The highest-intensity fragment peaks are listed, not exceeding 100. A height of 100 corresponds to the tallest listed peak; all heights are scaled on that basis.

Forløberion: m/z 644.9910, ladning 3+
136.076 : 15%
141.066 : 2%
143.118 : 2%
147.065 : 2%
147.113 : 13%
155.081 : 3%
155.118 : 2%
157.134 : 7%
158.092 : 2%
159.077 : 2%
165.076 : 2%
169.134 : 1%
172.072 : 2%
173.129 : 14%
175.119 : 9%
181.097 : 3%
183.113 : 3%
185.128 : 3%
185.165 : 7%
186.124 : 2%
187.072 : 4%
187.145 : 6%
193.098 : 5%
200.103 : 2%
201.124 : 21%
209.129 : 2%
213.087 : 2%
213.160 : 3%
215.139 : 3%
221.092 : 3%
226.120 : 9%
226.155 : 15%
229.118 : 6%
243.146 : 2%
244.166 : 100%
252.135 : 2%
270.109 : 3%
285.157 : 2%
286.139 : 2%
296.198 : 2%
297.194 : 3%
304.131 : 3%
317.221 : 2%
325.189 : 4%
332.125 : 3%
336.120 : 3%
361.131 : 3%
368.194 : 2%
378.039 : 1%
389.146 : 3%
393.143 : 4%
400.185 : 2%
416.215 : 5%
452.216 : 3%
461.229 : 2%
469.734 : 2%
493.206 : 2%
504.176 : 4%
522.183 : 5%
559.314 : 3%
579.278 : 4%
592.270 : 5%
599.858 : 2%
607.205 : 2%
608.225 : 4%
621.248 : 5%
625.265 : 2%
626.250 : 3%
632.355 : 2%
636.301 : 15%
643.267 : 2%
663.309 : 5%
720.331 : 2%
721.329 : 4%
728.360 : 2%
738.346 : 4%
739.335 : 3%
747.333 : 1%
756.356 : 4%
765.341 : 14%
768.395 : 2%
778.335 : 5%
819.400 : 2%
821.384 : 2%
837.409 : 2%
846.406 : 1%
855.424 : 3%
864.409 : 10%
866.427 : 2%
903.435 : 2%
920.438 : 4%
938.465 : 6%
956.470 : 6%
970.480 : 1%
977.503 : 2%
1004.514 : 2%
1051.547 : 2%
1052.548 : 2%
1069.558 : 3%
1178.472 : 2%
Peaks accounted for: y1 +K = 147.113, y2 +P = 244.166, y4 +GD = 416.215, y5 +Y = 579.278, y6 +G = 636.301, y7 +E = 765.341, y8 +V = 864.409, y9 +I = 977.503, b2 +VT = 201.124, b7 = 768.395, b8 +S = 855.424, b9 +T = 956.470, b10 +I = 1069.558, y2-H2O = 226.155, y7-H2O = 747.333, y8-H2O = 846.406, b2-H2O = 183.113, b3-H2O = 296.198, b8-H2O = 837.409, b9-H2O = 938.465, b9-H2O²⁺ = 469.734, b10-H2O = 1051.547, a2 = 173.129, int(EG-CO) = 159.077, int(IV-CO) = 185.165, int(EG) = 187.072, int(TI-CO) = 187.145, int(GY-CO) = 193.098, int(DP) = 213.087, int(IV) = 213.160, int(TI) = 215.139, int(GY) = 221.092, int(KD[-18.0106]) = 226.120, int(ID) = 229.118, int(GDP) = 270.109, int(VEG) = 286.139, int(YGD) = 336.120, int(GYGD) = 393.143, imm. Y = 136.076
Plausible peptides:
1) VTIDKD[-18.0106]NSTIVEGYGDPK 40%
2) VTID[-18.0106]KDNSTIVEGYGDPK 40%
The fragments leave the site open.

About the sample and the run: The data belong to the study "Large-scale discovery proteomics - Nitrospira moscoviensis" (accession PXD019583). The sample is from Nitrospira moscoviensis. Experimental condition: strain: M-1; genome: NZ_CP011801.1; material: cells; medium: NOB mineral salts medium with nitrite; setting: membrane bioreactor, steady state; extract: membrane protein fraction (DDM solubilised). Cleaved with trypsin. Data were collected on Q Exactive.